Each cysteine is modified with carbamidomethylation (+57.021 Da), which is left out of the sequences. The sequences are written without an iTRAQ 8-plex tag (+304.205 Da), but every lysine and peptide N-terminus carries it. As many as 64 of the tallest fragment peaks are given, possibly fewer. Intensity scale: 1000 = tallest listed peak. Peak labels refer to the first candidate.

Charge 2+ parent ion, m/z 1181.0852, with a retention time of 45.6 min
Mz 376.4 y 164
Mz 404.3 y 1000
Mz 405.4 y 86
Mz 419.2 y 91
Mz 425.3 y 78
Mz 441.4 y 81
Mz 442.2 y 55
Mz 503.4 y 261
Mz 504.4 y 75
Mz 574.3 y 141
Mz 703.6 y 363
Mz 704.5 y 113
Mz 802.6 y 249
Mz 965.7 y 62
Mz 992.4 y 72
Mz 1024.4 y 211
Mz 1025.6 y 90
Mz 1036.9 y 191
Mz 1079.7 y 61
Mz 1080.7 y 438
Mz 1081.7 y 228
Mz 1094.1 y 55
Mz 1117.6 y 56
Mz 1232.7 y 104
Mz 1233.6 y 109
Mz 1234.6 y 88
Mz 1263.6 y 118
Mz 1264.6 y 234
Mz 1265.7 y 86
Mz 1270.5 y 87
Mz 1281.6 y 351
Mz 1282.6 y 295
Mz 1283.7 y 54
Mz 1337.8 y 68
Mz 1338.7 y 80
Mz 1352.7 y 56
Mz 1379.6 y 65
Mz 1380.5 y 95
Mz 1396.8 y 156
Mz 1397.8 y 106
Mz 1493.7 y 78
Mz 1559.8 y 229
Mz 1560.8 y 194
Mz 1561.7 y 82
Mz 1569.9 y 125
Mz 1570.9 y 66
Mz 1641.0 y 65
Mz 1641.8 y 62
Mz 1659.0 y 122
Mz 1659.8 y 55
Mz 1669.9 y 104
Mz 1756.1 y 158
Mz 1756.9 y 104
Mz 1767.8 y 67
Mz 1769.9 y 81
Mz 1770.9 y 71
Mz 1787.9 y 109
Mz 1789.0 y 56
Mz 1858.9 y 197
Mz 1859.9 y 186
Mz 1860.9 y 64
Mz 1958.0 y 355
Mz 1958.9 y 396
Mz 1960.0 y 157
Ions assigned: y11+ 1281.6, y12+ +D 1396.8, y13+ +Y 1559.8, y14+ +V 1659.0, y15+ +E 1787.9, y16+ +A 1858.9, y17+ +V 1958.0, b1+ +V 404.3, b2+ +V 503.4, b4+ +AE 703.6, b5+ +V 802.6, b6+ +Y 965.7, b7+ +D 1080.7, b9+ +QE 1337.8, b11+ +RF 1641.0, b12+ +D 1756.1, y11-H2O+ 1263.6, y11-NH3+ 1264.6, y12-NH3+ 1379.6, y15-H2O+ 1769.9, a1+ 376.4, b2+ M+1 504.4, b4+ M+1 704.5, b7+ M+1 1081.7, y11-NH3+ M+1 1265.7, y11+ M+1 1282.6, y12+ M+1 1397.8, y13+ M+1 1560.8, b12+ M+1 1756.9, y15+ M+1 1789.0, y16+ M+1 1859.9, y17+ M+1 1958.9
Possible sequences:
#1 VVAEVYDQERFDNSDLSA, probability 90%
PTMs: only the fixed ones
Calculated monoisotopic mass: 2360.1439 Da
Precursor mass error: +5.1 ppm
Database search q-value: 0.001
From protein: Poly(U)-binding-splicing factor PUF60 (Puf60, Q9WV25)

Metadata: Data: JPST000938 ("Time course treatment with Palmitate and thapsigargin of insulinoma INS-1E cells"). Sample origin: Rattus rattus. The sample: material: INS-1E insulinoma cells; strain: INS-1E. The proteins had been digested by trypsin. Measured on LTQ Orbitrap Velos (CID). Fragments were measured at unit resolution, so match them within 0.5 m/z.